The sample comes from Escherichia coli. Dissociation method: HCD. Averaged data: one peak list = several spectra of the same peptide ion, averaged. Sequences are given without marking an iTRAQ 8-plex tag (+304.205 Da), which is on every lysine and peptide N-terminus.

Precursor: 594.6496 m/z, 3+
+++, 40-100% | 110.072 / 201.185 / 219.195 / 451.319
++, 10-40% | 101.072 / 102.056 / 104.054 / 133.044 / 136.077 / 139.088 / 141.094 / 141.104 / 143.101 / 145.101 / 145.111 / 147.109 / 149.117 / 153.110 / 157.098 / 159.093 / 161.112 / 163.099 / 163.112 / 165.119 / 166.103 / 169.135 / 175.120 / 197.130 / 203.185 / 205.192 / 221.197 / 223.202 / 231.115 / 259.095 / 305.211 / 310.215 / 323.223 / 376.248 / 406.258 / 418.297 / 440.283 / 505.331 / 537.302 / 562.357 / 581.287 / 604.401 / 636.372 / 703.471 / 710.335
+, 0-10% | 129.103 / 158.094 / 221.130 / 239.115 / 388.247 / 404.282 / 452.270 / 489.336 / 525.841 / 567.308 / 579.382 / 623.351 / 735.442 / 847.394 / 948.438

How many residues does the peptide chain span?
It has 13 residues.

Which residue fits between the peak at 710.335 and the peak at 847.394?
Measured gap 137.059 versus residue mass 137.059: a match to histidine (H).

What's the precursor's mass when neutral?
Subtract 1.00728 from the m/z and multiply the result by 3: 1780.927 Da.

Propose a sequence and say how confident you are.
{"TMVVVTHEMGFAR": "99%"}

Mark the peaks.
175.120 -> y1 | 581.287 -> y5 | 710.335 -> y6 | 847.394 -> y7 | 948.438 -> y8 | 406.258 -> b1 | 537.302 -> b2 | 636.372 -> b3 | 735.442 -> b4 | 158.094 -> y1-17 | 102.056 -> E immonium | 104.054 -> M immonium | 110.072 -> H immonium | 305.211 -> tag ion

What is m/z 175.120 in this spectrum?
m/z 175.120 is labelled y1, which refers to the last residue (R), charge 1+.